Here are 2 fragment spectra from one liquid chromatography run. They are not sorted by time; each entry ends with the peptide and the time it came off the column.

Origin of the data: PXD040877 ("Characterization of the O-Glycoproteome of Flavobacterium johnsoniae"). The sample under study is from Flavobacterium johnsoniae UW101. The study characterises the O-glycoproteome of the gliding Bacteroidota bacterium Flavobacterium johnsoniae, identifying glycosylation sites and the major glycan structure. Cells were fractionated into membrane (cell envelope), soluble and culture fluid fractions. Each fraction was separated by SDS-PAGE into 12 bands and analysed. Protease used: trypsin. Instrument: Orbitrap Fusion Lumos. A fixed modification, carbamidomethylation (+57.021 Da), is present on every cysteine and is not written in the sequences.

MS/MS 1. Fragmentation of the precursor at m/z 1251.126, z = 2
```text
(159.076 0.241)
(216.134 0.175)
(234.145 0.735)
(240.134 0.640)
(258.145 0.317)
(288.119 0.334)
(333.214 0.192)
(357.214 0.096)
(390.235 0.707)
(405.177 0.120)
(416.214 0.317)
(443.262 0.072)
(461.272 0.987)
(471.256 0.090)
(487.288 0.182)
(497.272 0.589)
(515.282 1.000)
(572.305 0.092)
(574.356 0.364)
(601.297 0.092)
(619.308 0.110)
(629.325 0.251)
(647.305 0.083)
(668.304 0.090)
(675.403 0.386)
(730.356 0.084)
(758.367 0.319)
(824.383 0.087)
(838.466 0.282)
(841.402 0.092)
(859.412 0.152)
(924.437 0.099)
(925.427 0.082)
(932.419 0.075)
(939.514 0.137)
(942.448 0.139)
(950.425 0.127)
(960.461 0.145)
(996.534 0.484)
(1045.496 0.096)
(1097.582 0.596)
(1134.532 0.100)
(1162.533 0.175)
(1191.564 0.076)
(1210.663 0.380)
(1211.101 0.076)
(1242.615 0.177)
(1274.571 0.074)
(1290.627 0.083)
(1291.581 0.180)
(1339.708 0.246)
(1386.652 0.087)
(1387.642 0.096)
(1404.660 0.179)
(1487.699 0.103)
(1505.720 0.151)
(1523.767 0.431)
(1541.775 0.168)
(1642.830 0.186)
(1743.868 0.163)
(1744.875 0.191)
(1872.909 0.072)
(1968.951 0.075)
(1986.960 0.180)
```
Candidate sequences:
#1 SAEKVNETTW[+15.9949]ELTGTYTIAGVSK 0.90
Peak assignments: b2 159.076, y2-H2O 216.134, y2 234.145, internal EK-H2O 240.134, internal EK 258.145, b3 288.119, y3 333.214, internal EKV 357.214, y4 390.235, internal TTW[+15.9949] 405.177, b4 416.214, y5-H2O 443.262, y5 461.272, internal EKVN 471.256, a5 487.288, b5-H2O 497.272, b5 515.282, y6 574.356, b6 629.325, y7 675.403, b7 758.367, y8 838.466, b8-H2O 841.402, b8 859.412, y9 939.514, b9-H2O 942.448, b9 960.461, y10 996.534, y11 1097.582, b10 1162.533, y12 1210.663, prec-NH3^2 1242.615, b11 1291.581, y13 1339.708, b12-H2O 1386.652, b12-NH3 1387.642, b12 1404.660, b13-H2O 1487.699, b13 1505.720, y14-H2O 1523.767, y14 1541.775, y15 1642.830, y16 1743.868, y16 iso1 1744.875, y17 1872.909, y18-H2O 1968.951, y18 1986.960
Retention time: 34.8 min

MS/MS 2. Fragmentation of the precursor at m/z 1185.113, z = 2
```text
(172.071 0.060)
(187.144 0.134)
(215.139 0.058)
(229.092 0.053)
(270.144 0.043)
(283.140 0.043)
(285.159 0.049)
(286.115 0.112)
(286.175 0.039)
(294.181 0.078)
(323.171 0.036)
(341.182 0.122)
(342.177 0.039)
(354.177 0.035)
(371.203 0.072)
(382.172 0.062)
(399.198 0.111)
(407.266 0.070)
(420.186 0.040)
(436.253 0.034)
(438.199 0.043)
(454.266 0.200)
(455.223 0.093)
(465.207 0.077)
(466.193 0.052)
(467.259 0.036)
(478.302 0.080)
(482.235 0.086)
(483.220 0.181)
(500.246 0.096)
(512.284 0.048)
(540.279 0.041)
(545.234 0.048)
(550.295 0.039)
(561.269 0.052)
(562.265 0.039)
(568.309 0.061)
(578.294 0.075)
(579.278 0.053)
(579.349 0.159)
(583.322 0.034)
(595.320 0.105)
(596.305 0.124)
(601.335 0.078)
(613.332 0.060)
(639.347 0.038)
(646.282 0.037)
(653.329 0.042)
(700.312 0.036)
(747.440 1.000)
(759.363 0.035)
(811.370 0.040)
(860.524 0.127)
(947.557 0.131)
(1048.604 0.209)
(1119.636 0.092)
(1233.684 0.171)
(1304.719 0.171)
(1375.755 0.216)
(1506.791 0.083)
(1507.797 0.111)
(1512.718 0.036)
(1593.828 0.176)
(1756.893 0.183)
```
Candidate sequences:
#1 TIGNNIYSMAANATSLPATALFK 0.99
Peak assignments: internal GN 172.071, a2 187.144, b2 215.139, internal NN 229.092, internal PAT 270.144, internal GNN 286.115, internal TAL 286.175, y2 294.181, internal PATA 341.182, internal NNI 342.177, internal IGNN 399.198, y3 407.266, internal PATAL 454.266, y4 478.302, b5-H2O 482.235, b5-NH3 483.220, b5 500.246, y5 579.349, b6-H2O 595.320, b6-NH3 596.305, internal PATALF 601.335, b6 613.332, y7 747.440, b7-NH3 759.363, y8 860.524, y9 947.557, y10 1048.604, y11 1119.636, y12 1233.684, y13 1304.719, y14 1375.755, y15 1506.791, y15 iso1 1507.797, y16 1593.828, y17 1756.893
Retention time: 47.2 min